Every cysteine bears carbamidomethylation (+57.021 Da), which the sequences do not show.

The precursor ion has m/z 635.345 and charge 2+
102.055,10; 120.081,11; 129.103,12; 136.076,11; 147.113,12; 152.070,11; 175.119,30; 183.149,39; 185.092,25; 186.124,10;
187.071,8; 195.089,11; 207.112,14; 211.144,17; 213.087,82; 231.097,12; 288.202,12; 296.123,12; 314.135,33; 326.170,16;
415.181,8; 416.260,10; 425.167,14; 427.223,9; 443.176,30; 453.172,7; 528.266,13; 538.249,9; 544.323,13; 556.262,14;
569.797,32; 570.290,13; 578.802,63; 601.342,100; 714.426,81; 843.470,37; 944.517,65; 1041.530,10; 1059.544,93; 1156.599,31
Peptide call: LPDTELGQQIR
Assignment confidence: firm, 99%
Elemental formula: C54H92N16O19
Bonds covered: 10 of 10
From protein: Eukaryotic translation initiation factor 5A-2 (iff-2, Q20751)
Neutral mass: 1268.675 Da
Fragment ions:
102.055,10 (immonium E); 120.081,11 (unassigned); 129.103,12 (unassigned); 136.076,11 (unassigned); 147.113,12 (unassigned); 152.070,11 (unassigned); 175.119,30 (y1); 183.149,39 (a2); 185.092,25 (internal-PD-CO); 186.124,10 (unassigned);
187.071,8 (unassigned); 195.089,11 (unassigned); 207.112,14 (unassigned); 211.144,17 (b2); 213.087,82 (internal-PD); 231.097,12 (internal-TE); 288.202,12 (y2); 296.123,12 (internal-PDT-H2O); 314.135,33 (internal-PDT); 326.170,16 (b3);
415.181,8 (unassigned); 416.260,10 (y3); 425.167,14 (unassigned); 427.223,9 (b4); 443.176,30 (internal-PDTE); 453.172,7 (unassigned); 528.266,13 (a5); 538.249,9 (b5-H2O); 544.323,13 (y4); 556.262,14 (b5);
569.797,32 (y10-H2O(2+)); 570.290,13 (y10-NH3(2+)); 578.802,63 (y10(2+)); 601.342,100 (y5); 714.426,81 (y6); 843.470,37 (y7); 944.517,65 (y8); 1041.530,10 (y9-H2O); 1059.544,93 (y9); 1156.599,31 (y10)

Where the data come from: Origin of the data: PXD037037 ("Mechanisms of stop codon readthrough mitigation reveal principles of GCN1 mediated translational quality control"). Species listed for the study: Caenorhabditis elegans and Homo sapiens. The digesting enzyme was trypsin. Tandem mass spectra were obtained on Q Exactive HF by means of HCD fragmentation.